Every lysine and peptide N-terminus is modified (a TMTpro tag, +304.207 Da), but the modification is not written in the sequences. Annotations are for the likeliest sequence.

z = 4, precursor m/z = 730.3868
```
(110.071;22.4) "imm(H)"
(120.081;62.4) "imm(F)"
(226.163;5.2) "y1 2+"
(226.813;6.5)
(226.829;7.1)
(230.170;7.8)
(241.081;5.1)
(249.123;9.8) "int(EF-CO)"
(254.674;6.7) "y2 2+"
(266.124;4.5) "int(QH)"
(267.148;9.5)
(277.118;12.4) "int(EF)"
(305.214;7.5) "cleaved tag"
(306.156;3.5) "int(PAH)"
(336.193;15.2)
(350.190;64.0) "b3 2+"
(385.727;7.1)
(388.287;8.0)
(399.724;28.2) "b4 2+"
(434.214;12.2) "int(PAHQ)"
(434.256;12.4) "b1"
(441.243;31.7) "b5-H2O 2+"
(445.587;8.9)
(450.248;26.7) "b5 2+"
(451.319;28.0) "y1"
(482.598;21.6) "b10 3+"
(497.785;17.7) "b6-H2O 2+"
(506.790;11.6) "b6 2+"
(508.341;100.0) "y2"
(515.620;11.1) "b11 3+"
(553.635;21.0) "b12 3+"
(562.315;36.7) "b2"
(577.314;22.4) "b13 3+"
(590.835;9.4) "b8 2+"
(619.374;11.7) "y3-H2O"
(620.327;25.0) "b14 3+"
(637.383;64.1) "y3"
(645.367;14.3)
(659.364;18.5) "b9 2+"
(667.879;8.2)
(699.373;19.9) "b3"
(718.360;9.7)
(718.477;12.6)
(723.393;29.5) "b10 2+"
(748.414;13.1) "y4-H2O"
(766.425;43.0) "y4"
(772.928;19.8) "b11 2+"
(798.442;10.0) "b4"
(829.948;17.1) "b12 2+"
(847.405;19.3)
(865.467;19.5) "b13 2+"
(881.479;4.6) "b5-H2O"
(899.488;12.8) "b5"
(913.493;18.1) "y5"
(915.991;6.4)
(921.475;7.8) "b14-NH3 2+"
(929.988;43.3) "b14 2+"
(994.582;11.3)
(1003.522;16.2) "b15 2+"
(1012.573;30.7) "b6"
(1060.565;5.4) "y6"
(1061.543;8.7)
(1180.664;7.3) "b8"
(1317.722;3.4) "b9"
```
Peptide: EQHVTIPAHQVNAEFFEEGK
Chance of being right: 99%
Calculated mass: 2917.5220 Da
Precursor error: -1.3 ppm
Bond coverage: 18 of 19
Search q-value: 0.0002

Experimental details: Protein cleavage by trypsin. Which instrument? Orbitrap Fusion Lumos.